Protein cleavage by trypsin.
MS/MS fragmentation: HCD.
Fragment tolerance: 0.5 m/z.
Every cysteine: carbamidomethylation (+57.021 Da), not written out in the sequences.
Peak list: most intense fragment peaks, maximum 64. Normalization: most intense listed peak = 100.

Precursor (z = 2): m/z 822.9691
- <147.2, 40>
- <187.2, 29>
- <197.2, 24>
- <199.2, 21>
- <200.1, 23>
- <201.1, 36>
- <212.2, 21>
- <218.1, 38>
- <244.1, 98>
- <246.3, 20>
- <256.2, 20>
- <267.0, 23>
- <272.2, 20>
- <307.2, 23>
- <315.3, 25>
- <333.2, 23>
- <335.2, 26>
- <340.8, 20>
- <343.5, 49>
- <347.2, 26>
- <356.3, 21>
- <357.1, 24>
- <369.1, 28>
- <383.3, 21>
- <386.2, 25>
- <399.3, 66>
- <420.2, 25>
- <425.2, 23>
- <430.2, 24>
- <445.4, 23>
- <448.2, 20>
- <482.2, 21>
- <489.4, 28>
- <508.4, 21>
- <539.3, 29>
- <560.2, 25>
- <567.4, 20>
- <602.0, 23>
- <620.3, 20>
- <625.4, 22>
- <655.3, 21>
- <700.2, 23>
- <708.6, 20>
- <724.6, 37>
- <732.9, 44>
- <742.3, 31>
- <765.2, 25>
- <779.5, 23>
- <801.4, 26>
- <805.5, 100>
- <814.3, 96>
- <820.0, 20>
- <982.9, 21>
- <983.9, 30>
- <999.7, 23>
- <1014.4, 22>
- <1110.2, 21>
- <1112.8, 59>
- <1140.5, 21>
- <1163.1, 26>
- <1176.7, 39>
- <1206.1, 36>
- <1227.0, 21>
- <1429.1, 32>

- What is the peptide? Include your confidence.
  ELRPFVEQLITTAK
Certainty: near certain

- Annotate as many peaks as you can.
  precursor-H2O^2+ at 814.3; b3 at 399.3; b9 at 1112.8; y1 at 147.2; y2 at 218.1; b6 at 742.3; y4 at 420.2; b5-H2O at 625.4